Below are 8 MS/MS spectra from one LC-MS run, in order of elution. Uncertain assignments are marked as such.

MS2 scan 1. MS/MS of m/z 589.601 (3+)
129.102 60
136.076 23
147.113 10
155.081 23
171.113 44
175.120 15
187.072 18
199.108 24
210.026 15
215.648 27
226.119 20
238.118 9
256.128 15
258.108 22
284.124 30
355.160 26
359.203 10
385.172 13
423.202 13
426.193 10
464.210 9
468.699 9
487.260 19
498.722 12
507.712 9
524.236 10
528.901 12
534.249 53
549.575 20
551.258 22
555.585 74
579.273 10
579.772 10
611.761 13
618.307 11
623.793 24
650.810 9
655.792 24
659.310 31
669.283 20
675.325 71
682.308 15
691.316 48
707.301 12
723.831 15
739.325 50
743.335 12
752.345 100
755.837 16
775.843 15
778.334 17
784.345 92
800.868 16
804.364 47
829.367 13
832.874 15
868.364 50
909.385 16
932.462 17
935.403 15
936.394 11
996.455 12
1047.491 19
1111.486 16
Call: TPGEAAQDKEGMQTM(+15.99)R picked at isotope +1
Confidence: 0.99
Molecular formula: C69H116N22O28S2
Share of listed intensity explained: 69%
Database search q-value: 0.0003
Observed mass: 1765.781 Da (M+1 peak)
Order not fixed by the main ion series: A6-Q7, T14-M15
Identified fragments:
  752.35 y14-64^2
  784.35 y14^2
  555.59 y15^3
  675.33 y6-64
  739.33 y6
  868.36 y7
  691.32 y12^2
  804.36 y7-64
  171.11 a2
  659.31 y12-64^2
  284.12 int. PGE
  355.16 int. PGEA
  655.79 y11^2
  623.79 y11-64^2
  199.11 b2
  551.26 y4
  258.11 int. GEA
  487.26 y4-64
  1047.49 y9-64
  932.46 y8-64
  755.84 y13^2
  800.87 y15-64^2
  1111.49 y9
  682.31 y5
  723.83 y13-64^2
  832.87 y15^2
  256.13 b3
  775.84 y14-17^2
  175.12 y1
  385.17 b4
  611.76 y10-17^2
  423.20 y3
  996.46 y8
  618.31 y5-64
  359.20 y3-64
  238.12 b3-18

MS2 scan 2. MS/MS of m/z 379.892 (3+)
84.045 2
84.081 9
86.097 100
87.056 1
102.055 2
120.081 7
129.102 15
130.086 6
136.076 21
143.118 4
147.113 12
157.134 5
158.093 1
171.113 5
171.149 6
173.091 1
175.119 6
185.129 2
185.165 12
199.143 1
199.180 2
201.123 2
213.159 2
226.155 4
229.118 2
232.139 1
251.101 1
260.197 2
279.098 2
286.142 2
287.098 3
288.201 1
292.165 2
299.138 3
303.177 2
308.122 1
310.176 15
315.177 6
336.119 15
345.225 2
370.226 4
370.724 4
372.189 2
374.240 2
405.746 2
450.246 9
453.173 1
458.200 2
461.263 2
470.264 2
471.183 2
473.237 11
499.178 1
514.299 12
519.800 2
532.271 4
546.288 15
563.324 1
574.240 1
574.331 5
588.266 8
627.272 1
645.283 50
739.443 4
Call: VVEAPKPVE(+14.02)R
Confidence: 0.40
Observed mass: 1136.654 Da
Identified fragments:
  310.18 b3-18
  514.30 y4
  84.08 imm. K-17
  175.12 y1
  171.15 a2
  370.23 y6^2
  739.44 y6
  405.75 y7^2
  461.26 y8-18^2
  102.06 imm. E
  84.05 imm. E-18
  519.80 y9^2
  470.26 y8^2
  199.14 b2
  158.09 y1-17

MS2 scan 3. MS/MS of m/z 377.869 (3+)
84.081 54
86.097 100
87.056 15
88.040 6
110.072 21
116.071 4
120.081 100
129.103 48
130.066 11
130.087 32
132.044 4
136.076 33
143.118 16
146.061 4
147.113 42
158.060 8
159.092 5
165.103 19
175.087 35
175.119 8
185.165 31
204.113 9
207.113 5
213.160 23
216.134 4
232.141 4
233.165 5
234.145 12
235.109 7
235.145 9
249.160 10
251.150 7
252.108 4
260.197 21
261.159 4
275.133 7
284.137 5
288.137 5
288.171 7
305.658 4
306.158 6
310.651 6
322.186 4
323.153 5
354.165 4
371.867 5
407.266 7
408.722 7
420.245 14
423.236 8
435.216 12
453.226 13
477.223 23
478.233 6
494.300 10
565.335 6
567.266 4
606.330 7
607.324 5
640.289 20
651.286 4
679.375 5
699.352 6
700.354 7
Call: W(+15.99)IHNASFLK
Confidence: 0.70
Observed mass: 1130.585 Da
Identified fragments:
  120.08 imm. F
  86.10 imm. L/I
  84.08 imm. K-17
  129.10 y1-18
  147.11 y1
  175.09 a1
  130.09 y1-17
  110.07 imm. H
  260.20 y2
  87.06 imm. N
  453.23 b3
  435.22 b3-18
  494.30 y4
  408.72 y7^2
  288.17 a2
  235.11 int. SF
  251.15 int. IH
  275.13 b4-18^2
  407.27 y3
  565.34 y5
  310.65 b5-18^2
  679.38 y6
  159.09 imm. W
  284.14 b4^2
  207.11 int. SF-28
  371.87 parent-18^3
  233.17 int. FL-28
  261.16 int. FL
  354.17 b6-18^2
  252.11 int. HN
  567.27 b4

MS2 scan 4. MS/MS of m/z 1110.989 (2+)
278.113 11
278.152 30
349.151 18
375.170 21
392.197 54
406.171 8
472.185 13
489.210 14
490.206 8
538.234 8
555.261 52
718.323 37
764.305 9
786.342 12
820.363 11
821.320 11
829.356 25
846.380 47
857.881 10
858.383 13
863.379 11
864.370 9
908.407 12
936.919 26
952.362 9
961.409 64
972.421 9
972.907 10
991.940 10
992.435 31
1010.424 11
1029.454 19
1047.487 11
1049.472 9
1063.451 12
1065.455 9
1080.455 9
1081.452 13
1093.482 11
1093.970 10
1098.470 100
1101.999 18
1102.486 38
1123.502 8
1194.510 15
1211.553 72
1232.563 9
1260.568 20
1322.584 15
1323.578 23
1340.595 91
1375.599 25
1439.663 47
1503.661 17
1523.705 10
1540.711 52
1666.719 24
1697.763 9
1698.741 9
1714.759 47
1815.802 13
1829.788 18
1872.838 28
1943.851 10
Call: YGQGTC(+71.04)TVELHDQYYNMK
Confidence: 0.90
Molecular formula: C96H141N25O32S2
Share of listed intensity explained: 85%
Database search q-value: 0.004
Observed mass: 2219.963 Da
Order not fixed by the main ion series: G2-Q3, M17-K18
Identified fragments:
  1098.47 y8
  1340.60 y10
  1211.55 y9
  961.41 y7
  392.20 y3
  1540.71 y12
  555.26 y4
  1714.76 y13
  846.38 y6
  1439.66 y11
  1102.49 parent-17^2
  718.32 y5
  992.44 y16-17^2
  278.15 y2
  1872.84 y15
  936.92 y15^2
  829.36 y6-17
  1375.60 b12
  1666.72 b14
  1323.58 y10-17
  375.17 y3-17
  1260.57 b11
  1029.45 y17^2
  349.15 b3
  1829.79 b15
  1503.66 b13
  1322.58 y10-18
  489.21 b5-18
  1815.80 y14
  858.38 y13^2 13C
  1081.45 y8-17
  908.41 y14^2
  863.38 b8-18
  278.11 int. YN
  1010.42 b9
  1523.71 y12-17
  991.94 y16-18^2
  857.88 y13^2
  972.42 b16^2
  764.31 b7-18
  1080.46 y8-18
  406.17 b4
  538.23 y4-17
  1123.50 b10

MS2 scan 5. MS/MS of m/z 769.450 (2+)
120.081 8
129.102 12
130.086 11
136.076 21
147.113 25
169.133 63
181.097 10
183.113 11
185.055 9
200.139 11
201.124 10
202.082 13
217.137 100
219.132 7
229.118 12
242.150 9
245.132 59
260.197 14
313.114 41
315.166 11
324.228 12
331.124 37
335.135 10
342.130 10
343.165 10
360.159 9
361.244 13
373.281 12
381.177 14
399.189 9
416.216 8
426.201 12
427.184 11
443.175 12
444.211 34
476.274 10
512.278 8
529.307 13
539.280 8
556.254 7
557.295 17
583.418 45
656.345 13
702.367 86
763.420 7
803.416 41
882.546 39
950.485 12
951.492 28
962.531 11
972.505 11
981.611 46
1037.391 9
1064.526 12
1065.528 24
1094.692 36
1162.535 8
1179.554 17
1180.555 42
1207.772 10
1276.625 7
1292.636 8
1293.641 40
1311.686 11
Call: N(+0.98)SQLLVNGQPILIK
Confidence: 0.60
Alternatives: NSQ(+0.98)LLVNGQPILIK (0.40)
Too few site-determining ions to place the modification firmly.
Observed mass: 1536.885 Da
Identified fragments (top candidate):
  981.61 y9
  583.42 y5
  313.11 b3-18
  882.55 y8
  331.12 b3
  1094.69 y10
  444.21 b4
  147.11 y1
  557.30 b5
  260.20 y2
  324.23 int. PIL
  373.28 y3
  426.20 b4-18
  129.10 y1-18
  427.18 b4-17
  130.09 y1-17
  1207.77 y11
  185.06 b2-18
  539.28 b5-18
  416.22 a4

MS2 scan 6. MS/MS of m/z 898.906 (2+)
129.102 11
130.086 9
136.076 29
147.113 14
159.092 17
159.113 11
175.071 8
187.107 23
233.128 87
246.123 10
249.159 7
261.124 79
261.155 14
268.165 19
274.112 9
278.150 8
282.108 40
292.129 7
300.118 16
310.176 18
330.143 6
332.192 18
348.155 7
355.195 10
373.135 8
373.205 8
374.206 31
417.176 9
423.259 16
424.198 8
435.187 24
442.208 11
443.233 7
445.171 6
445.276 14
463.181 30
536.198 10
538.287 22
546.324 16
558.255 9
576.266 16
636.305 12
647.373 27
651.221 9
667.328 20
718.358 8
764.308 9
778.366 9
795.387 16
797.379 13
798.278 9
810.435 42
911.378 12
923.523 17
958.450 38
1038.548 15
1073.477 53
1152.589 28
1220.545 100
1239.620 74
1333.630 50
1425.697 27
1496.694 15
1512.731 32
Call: DSPYLFDYQEDLYK picked at isotope +1
Confidence: 0.99
Molecular formula: C84H114N16O28
Share of listed intensity explained: 61%
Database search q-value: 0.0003
Observed mass: 1795.797 Da (M+1 peak)
Order not fixed by the main ion series: D1-S2
Identified fragments:
  1220.55 y9
  233.13 int. PY-28
  261.12 int. PY
  1073.48 y8
  1333.63 y10
  282.11 b3-18
  958.45 y7
  374.21 int. PYL
  463.18 b4
  136.08 imm. Y
  435.19 a4
  538.29 y4
  667.33 y5
  310.18 y2
  423.26 y3
  795.39 y6
  576.27 b5
  300.12 b3
  1496.69 y11
  147.11 y1
  797.38 y12^2
  636.31 int. PYLFD
  129.10 y1-18
  536.20 int. DYQE
  558.26 b5-18
  778.37 y6-17
  130.09 y1-17
  175.07 a2
  373.14 int. QED
  292.13 int. YQ
  348.16 int. SPY
  330.14 int. SPY-18
  445.17 b4-18

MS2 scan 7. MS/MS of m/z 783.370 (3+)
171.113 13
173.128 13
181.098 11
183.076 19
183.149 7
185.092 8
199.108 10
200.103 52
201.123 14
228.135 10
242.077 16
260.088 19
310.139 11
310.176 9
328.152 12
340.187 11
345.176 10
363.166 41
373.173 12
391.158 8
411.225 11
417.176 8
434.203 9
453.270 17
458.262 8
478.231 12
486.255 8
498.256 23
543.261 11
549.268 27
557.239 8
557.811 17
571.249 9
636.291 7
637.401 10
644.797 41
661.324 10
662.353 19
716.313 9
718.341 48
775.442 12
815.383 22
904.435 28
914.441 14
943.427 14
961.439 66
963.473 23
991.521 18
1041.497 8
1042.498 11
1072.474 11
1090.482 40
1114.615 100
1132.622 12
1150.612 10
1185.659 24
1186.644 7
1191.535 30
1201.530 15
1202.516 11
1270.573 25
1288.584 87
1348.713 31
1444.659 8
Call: GSDLLANTMGVPTEGWGYSTYK picked at isotope +1
Confidence: 0.99
Molecular formula: C104H155N25O35S
Share of listed intensity explained: 47%
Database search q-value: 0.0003
Observed mass: 2347.088 Da (M+1 peak)
Order not fixed by the main ion series: G1-D3, A6-V11, G15-W16, Y21-K22
Identified fragments:
  1288.58 y11
  961.44 y8
  718.34 y6
  644.80 y11^2
  1090.48 y9
  1191.54 y10
  1270.57 y11-18
  498.26 y4
  260.09 b3
  242.08 b3-18
  943.43 b10-17
  171.11 int. PT-28
  373.17 b4
  328.15 int. PTE
  310.14 int. PTE-18
  1072.47 y9-18
  411.23 y3
  181.10 int. PT-18
  1042.50 b11-17
  661.32 y5
  345.18 a4
  199.11 int. PT
  571.25 int. PTEGW
  310.18 y2
  1041.50 b11-18
  458.26 a5
  486.26 b5
  636.29 y11-17^2

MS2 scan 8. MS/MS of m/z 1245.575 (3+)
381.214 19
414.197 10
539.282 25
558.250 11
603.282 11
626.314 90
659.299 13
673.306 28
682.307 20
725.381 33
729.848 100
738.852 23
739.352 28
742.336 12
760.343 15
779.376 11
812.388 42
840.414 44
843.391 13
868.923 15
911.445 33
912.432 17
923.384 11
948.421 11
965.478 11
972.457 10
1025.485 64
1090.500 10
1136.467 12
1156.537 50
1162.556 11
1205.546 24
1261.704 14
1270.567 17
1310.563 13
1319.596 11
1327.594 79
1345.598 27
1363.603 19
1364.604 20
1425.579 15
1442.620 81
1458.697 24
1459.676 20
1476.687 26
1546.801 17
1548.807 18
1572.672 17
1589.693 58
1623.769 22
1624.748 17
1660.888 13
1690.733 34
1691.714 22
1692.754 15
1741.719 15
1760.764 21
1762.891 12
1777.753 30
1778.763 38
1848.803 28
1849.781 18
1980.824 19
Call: IGQDGSTTTSWAGTLFLM(+15.99)ASTFDGNMNADVSGTYAK picked at isotope +3
Confidence: 0.99
Molecular formula: C160H243N41O58S2
Share of listed intensity explained: 66%
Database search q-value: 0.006
Observed mass: 3733.703 Da (M+3 peak)
Order not fixed by the main ion series: I1-D4, G5-S6, T9-S10, W11-A12, G13-T14, L17-M18, G32-T33, Y34-K36
Identified fragments:
  626.31 y6
  1442.62 y14
  1327.59 y13
  1025.49 y10
  1589.69 y15
  1156.54 y11
  840.41 y8
  1778.76 y17 13C
  1690.73 y16
  911.45 y9
  725.38 y7
  1777.75 y17
  1848.80 y18
  1345.60 b14-18
  1476.69 b15
  539.28 y5
  1205.55 b12
  1458.70 b15-18
  1623.77 b16
  1760.76 y17-17
  1459.68 b15-17
  1364.60 b14 13C
  381.21 y3
  1363.60 b14
  1572.67 y15-17
  1270.57 y12
  760.34 b8
  1425.58 y14-17
  659.30 b7
  1310.56 y13-17
  843.39 b9-18
  742.34 b8-18
  558.25 b6
  948.42 b10
  414.20 b4

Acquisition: Species sampled: Segatella baroniae B14. Sample details: strain: B14; material: cells; medium: M2-B. Digested with trypsin. Fragmentation was carried out by HCD, with Q Exactive HF as the instrument.